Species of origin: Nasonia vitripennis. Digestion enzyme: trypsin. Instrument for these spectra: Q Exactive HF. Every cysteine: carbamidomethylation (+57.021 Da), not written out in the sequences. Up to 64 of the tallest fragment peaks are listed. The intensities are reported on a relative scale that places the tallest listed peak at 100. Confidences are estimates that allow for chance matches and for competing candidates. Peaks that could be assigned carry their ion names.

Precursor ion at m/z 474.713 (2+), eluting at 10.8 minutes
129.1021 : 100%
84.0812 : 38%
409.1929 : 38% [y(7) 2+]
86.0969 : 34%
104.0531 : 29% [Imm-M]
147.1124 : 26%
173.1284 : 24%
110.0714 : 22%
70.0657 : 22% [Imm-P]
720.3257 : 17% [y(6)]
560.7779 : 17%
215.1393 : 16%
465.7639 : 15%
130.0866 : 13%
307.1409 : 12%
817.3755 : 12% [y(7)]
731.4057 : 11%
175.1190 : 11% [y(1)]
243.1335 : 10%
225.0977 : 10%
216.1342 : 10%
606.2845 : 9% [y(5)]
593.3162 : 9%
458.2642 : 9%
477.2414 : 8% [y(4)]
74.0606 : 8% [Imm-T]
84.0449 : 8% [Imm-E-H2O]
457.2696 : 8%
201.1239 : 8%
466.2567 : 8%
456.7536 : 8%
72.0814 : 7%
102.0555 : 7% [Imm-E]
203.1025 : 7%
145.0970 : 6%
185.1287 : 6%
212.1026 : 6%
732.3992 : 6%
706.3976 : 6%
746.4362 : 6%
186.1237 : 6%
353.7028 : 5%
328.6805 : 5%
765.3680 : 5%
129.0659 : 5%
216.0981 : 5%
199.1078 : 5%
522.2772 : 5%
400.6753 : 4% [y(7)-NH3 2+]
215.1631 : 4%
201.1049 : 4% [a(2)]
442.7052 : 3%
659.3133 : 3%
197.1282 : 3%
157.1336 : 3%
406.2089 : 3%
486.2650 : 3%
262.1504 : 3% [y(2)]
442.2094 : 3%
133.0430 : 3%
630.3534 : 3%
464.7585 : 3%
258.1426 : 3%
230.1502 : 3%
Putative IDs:
* MPNETNSR 99%
Modifications: none; Theoretical neutral mass: 947.4131 Da; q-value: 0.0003; Source protein: Nuclear pore protein (100123536, A0A7M7G7Q7); Residues: 793-800; Protein's organism: Nasonia vitripennis; Neutral mass: 947.411 Da